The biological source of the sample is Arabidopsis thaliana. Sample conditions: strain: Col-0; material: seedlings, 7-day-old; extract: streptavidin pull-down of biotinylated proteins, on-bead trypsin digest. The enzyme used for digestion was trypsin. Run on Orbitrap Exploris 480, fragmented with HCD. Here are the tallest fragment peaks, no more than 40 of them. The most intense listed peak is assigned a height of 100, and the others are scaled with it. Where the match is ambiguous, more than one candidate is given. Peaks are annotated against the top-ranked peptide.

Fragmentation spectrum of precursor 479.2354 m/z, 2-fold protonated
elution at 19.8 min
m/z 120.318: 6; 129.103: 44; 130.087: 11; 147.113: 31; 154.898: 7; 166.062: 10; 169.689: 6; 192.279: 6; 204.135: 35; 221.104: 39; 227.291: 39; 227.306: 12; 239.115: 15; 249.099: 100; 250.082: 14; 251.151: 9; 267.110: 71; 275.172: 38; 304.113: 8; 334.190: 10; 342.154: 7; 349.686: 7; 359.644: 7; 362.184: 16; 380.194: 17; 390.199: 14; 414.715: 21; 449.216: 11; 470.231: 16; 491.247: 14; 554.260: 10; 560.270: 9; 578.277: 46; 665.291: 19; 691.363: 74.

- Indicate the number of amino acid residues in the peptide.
  9 amino acid residues.

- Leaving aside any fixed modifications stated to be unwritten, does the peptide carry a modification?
  No modification to report.

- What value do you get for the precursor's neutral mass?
  Using (m/z − 1.00728) × 2, the mass is 956.456 Da.

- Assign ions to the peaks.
  129.103 (y1-H2O); 130.087 (y1-NH3); 147.113 (y1); 204.135 (y2); 239.115 (a2); 249.099 (b2-H2O); 251.151 (HL internal); 267.110 (b2); 275.172 (y3); 304.113 (STD internal); 342.154 (b6++); 362.184 (b3-H2O); 380.194 (b3); 390.199 (y4); 414.715 (y8++); 449.216 (b4-H2O); 470.231 (precursor-H2O++); 491.247 (y5); 560.270 (y6-H2O); 578.277 (y6); 665.291 (b6-H2O); 691.363 (y7)

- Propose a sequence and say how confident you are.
  EHLSTDAGK - 99%